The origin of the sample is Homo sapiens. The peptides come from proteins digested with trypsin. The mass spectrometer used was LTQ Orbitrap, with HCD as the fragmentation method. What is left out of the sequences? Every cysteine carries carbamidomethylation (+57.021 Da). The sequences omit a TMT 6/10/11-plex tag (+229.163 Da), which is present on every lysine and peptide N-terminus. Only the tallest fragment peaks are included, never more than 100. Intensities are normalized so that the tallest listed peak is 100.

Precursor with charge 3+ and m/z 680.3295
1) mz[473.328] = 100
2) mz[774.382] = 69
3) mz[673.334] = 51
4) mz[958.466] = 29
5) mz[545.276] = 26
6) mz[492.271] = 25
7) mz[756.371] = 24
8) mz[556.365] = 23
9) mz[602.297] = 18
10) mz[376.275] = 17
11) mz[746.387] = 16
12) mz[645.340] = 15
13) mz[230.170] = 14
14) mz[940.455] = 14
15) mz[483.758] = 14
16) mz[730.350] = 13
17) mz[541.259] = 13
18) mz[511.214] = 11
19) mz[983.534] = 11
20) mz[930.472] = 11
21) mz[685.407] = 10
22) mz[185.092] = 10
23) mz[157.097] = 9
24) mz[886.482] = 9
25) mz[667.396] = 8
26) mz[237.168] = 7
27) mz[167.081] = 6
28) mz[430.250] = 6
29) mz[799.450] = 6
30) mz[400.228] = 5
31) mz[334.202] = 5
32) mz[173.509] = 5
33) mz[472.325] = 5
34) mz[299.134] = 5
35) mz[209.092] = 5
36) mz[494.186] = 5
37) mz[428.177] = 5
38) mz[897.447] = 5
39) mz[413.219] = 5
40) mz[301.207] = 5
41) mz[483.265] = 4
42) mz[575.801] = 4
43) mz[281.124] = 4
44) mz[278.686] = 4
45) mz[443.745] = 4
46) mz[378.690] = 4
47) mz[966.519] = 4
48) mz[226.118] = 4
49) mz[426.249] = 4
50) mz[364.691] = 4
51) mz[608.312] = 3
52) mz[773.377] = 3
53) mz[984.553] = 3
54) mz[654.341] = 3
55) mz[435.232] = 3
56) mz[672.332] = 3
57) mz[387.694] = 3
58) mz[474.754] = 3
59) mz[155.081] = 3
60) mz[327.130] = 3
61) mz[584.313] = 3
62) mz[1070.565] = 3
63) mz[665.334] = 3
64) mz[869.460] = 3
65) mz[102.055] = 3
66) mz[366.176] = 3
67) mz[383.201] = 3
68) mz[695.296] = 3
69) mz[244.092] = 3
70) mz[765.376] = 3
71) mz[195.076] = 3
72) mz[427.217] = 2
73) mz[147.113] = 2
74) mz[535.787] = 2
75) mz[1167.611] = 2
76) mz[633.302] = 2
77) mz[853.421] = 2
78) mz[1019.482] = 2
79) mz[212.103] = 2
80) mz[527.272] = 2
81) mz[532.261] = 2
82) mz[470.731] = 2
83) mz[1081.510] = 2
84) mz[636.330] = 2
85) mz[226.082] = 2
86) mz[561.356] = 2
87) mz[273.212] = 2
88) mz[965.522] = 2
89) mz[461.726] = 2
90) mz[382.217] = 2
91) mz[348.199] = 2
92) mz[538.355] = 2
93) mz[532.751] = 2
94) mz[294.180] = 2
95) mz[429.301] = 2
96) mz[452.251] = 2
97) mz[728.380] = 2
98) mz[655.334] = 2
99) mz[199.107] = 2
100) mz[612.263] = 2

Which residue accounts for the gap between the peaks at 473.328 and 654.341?
With a residue mass of 181.014, threonine (T) with phosphorylation matches the gap of 181.013.

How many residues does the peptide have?
It contains 15 residues.

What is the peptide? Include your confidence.
AEDGATPSPSNET[+79.9663]PK
P(correct): 99%

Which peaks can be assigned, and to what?
102.06 -> imm. E, 157.10 -> int(PS-CO), 167.08 -> int(PS-H2O), 185.09 -> int(PS), 199.11 -> int(TP), 226.08 -> int(NE-H2O), 230.17 -> cleaved tag, 237.17 -> y2(2+), 244.09 -> int(NE), 273.21 -> a1, 278.69 -> y3-H3PO4(2+), 281.12 -> int(PSN-H2O), 299.13 -> int(PSN), 301.21 -> b1, 376.28 -> y1, 400.23 -> y5-H3PO4(2+), 428.18 -> int(PSNE), 430.25 -> b2, 443.75 -> y6-H3PO4(2+), 473.33 -> y2, 492.27 -> y7-H3PO4(2+), 532.75 -> y7-NH3(2+), 535.79 -> y8-H3PO4(2+), 541.26 -> y7(2+), 545.28 -> b3, 556.37 -> y3-H3PO4, 584.31 -> y9-H3PO4(2+), 602.30 -> b4, 612.26 -> int(PSPSNE), 633.30 -> y9(2+), 636.33 -> y3-H2O, 645.34 -> a5, 654.34 -> y3, 673.33 -> b5, 685.41 -> y4-H3PO4, 746.39 -> a6, 756.37 -> b6-H2O, 765.38 -> y4-H2O, 774.38 -> b6, 799.45 -> y5-H3PO4, 853.42 -> b7-H2O, 886.48 -> y6-H3PO4, 930.47 -> a8, 940.46 -> b8-H2O, 958.47 -> b8, 983.53 -> y7-H3PO4, 1070.57 -> y8-H3PO4, 1081.51 -> y7, 1167.61 -> y9-H3PO4

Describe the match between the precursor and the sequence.
The mass error is +0.2 ppm, as the calculated m/z is 680.3293.

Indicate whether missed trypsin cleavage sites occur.
No, none.

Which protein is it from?
Myristoylated alanine-rich C-kinase substrate (MARCKS, P29966), residues 138 to 152.